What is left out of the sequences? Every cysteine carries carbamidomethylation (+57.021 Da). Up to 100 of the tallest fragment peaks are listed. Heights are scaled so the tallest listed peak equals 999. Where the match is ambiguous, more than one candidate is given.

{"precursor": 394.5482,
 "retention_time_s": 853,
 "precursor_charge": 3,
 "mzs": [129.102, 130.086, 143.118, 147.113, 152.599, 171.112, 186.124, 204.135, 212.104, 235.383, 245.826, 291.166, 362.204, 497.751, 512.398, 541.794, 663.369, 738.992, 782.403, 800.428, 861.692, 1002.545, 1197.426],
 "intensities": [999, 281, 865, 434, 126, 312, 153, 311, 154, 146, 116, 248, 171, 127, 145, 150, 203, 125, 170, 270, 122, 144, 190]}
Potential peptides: {"VAPNHTSLASGK": 0.99}
Mass error: +2.3 ppm
Bonds covered: 7 of 11
Precursor neutral mass: 1180.623 Da
Termini: one end was not made by the enzyme
Peak labels: 129.10: y1-H2O; 130.09: y1-NH3; 143.12: a2; 147.11: y1; 171.11: b2; 186.12: y2-H2O; 204.14: y2; 212.10: internal-PN; 291.17: y3; 362.20: y4; 497.75: y10-NH3(2+); 663.37: y7; 800.43: y8

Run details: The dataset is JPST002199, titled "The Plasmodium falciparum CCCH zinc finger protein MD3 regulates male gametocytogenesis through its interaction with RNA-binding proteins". Experimental condition: organism: Plasmodium falciparum. Digestion protease: trypsin. Fragmentation technique: HCD.